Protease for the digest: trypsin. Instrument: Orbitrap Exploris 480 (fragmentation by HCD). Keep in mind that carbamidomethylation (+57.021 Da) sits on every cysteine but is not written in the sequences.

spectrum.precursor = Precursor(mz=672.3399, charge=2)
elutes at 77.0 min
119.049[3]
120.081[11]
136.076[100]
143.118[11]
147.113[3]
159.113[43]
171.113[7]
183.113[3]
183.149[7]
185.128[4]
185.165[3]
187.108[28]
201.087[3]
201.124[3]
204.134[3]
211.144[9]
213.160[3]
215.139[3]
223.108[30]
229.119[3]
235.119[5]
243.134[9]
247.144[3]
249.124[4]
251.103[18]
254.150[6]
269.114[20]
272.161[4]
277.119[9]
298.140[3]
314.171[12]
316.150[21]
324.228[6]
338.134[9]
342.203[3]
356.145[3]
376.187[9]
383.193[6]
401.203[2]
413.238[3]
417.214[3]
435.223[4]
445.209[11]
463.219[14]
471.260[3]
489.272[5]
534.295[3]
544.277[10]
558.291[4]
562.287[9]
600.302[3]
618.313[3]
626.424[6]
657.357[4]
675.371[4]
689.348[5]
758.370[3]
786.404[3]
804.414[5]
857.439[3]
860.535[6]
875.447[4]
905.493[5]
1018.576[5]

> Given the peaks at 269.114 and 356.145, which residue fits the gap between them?
gap=87.031; residue=serine (S); residue mass=87.032

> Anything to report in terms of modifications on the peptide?
No reportable modification.

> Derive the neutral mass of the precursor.
By the relation M = (m/z − 1.00728) × 2, M is 1342.665 Da.

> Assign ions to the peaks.
120.081 (immonium F), 136.076 (immonium Y), 159.113 (a2), 183.113 (int LS-H2O), 185.128 (int AL), 185.165 (int VL-CO), 187.108 (b2), 201.087 (int EA), 201.124 (int LS), 213.160 (int VL), 215.139 (int LE-CO), 229.119 (int VE), 243.134 (int LE), 247.144 (int FV), 249.124 (int EF-CO), 251.103 (y2-H2O), 254.150 (int ALS-H2O), 269.114 (y2), 272.161 (int ALS), 277.119 (int EF), 298.140 (b3-H2O), 314.171 (int LEA), 316.150 (b3), 338.134 (y3-H2O), 342.203 (int VLE), 356.145 (y3), 376.187 (int VEF), 401.203 (int EALS), 413.238 (int VLEA), 435.223 (a4), 445.209 (b4-H2O), 463.219 (b4), 489.272 (int EFVL), 534.295 (a5), 544.277 (b5-H2O), 562.287 (b5), 657.357 (b6-H2O), 675.371 (b6), 786.404 (b7-H2O), 804.414 (b7), 857.439 (b8-H2O), 875.447 (b8)

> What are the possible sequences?
SVEFVLEALSYS [99%]

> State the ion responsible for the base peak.
m/z 136.076 is identified as immonium Y, representing the immonium ion of tyrosine.

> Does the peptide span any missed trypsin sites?
There are none.

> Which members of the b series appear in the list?
b2, b3, b4, b5, b6, b7 and b8.